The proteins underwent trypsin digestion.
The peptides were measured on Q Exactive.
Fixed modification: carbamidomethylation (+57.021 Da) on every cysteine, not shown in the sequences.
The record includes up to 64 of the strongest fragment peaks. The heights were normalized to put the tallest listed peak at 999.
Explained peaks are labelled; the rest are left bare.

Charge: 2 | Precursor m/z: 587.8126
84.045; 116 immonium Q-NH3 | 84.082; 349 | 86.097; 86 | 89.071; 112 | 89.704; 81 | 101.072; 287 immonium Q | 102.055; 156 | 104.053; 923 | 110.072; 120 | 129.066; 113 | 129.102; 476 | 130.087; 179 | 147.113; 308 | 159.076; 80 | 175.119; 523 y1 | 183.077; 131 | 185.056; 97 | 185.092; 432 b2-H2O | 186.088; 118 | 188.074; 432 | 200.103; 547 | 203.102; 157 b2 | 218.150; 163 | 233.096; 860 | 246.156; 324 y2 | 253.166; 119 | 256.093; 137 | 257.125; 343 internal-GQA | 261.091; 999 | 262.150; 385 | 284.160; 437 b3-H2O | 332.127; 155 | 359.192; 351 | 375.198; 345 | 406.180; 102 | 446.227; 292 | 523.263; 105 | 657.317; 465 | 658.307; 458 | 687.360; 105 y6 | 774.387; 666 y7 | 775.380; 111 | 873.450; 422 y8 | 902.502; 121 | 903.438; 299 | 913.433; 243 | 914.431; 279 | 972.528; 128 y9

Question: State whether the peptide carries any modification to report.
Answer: The answer is no.

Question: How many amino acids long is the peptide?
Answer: Residues: 11.

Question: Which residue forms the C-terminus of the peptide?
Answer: R (arginine).

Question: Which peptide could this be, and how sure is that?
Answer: TTVVSQQGQAR (confidence 0.99)